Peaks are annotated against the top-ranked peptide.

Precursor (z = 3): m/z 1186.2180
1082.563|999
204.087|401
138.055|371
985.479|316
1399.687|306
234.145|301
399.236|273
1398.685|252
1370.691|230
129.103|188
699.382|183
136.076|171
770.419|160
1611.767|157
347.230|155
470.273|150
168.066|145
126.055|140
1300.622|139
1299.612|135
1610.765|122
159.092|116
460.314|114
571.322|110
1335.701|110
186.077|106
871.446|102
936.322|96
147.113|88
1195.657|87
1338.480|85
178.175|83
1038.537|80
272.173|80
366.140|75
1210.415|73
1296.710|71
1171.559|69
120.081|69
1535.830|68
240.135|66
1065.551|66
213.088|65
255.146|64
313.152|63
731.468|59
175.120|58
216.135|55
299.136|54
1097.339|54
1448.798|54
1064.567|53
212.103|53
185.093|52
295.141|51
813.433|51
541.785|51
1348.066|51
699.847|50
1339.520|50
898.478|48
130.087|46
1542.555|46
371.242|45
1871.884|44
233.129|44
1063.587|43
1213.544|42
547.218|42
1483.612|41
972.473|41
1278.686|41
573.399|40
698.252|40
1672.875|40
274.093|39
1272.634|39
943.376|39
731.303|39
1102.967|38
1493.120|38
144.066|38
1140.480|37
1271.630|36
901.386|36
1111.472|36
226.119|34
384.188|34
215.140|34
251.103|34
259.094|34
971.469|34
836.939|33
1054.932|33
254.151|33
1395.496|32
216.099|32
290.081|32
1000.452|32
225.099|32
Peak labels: immonium F at 120.08, y1-H2O+ at 129.10, y1-NH3+ at 130.09, y1+ at 147.11, internal GGT at 216.10, y2-H2O+ at 216.14, y2+ at 234.15, b2-H2O+ at 240.14, y3+ at 347.23, y4+ at 460.31, b4+ at 547.22, y5+ at 573.40, b11++ at 698.25, y7+ at 731.47, y18++ at 836.94, b17++ at 1054.93, y11+ at 1063.59, b8+ at 1097.34, b18-NH3++ at 1102.97, b18++ at 1111.47, b9+ at 1210.42, y14+ at 1278.69, y15+ at 1335.70, b10+ at 1338.48, b25++ at 1348.07, b11+ at 1395.50, y16+ at 1448.80, b28-H2O++ at 1483.61, y17+ at 1535.83, b12+ at 1542.56, y18+ at 1672.88
Best match: KEC(cam)EN(deam)C(cam)DC(cam)LQGFQLTHSLGGGTGSGMGTLLISK
P(correct): 85%
Could also be: KEC(cam)ENC(cam)DC(cam)LQ(deam)GFQLTHSLGGGTGSGMGTLLISK, probability 5%
The site of the modification is ambiguous.
PTMs: carbamidomethylation on C3, deamidation on N5, carbamidomethylation on C6 and carbamidomethylation on C8
Molecular formula: C146H238N42O53S4
Calculated monoisotopic mass: 3555.6102 Da
Error: +6.2 ppm
Explained intensity: 23%
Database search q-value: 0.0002
Order not fixed by the main ion series: K1-E4, N5-C8, Q13-T15, G20-T22, G23-G25, G27-T28

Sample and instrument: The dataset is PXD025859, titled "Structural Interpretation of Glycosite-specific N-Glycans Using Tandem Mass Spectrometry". Experimental condition: organism: Mus musculus; material: brain; treatment: untreated; extract: MAX glycopeptide enrichment. The protease used was trypsin. Setup: Orbitrap Fusion Lumos, HCD.